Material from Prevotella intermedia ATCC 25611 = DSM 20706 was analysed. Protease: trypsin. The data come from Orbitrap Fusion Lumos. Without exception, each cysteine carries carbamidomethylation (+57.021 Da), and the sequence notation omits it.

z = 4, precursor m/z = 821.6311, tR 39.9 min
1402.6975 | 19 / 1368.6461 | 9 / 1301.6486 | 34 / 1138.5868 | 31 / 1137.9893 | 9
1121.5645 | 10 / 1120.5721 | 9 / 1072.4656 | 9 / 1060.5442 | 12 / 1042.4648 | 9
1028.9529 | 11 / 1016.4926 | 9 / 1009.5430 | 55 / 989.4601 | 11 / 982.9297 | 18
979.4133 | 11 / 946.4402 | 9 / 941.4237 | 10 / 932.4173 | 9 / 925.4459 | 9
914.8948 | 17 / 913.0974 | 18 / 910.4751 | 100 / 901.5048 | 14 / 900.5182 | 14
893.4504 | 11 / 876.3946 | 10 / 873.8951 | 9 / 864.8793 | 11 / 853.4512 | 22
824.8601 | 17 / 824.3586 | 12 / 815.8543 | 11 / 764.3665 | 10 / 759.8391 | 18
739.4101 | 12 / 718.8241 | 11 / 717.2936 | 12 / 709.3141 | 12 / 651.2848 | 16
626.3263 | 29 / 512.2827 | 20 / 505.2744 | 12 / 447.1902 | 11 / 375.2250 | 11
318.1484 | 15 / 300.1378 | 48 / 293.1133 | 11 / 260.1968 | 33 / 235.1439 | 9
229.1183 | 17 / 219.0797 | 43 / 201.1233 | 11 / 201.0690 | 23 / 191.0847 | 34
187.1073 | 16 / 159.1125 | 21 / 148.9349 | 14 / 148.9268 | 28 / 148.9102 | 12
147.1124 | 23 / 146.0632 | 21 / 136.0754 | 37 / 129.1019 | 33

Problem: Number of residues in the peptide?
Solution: Peptide length = 28 residues.

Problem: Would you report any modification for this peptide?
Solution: Yes, it carries oxidation on M8.

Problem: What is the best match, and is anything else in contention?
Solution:
  MSVETGLM(ox)YSHHYSELTYEVGNINHDIK - 99%

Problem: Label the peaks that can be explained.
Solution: {"129.1019": "y(1)-H2O", "136.0754": "Y immonium", "147.1124": "y(1)", "159.1125": "SV-CO internal", "187.1073": "SV internal", "191.0847": "a(2)", "201.0690": "b(2)-H2O", "201.1233": "VE-CO internal", "219.0797": "b(2)", "229.1183": "VE internal", "260.1968": "y(2)", "293.1133": "YE internal", "300.1378": "b(3)-H2O", "318.1484": "b(3)", "375.2250": "y(3)", "447.1902": "b(4)", "505.2744": "y(9)²⁺", "512.2827": "y(4)", "626.3263": "y(5)", "739.4101": "y(6)", "853.4512": "y(7)", "893.4504": "y(8)-NH3", "910.4751": "y(8)", "946.4402": "y(24)³⁺", "982.9297": "b(17)-H2O²⁺", "989.4601": "y(25)³⁺", "1009.5430": "y(9)", "1016.4926": "y(17)²⁺", "1120.5721": "y(10)-H2O", "1121.5645": "y(10)-NH3", "1137.9893": "b(19)²⁺", "1138.5868": "y(10)", "1301.6486": "y(11)", "1368.6461": "y(23)²⁺", "1402.6975": "y(12)"}

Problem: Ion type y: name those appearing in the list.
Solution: y1, y2, y3, y4, y5, y6, y7, y8, y9, y10, y11, y12, y17, y23, y24 and y25.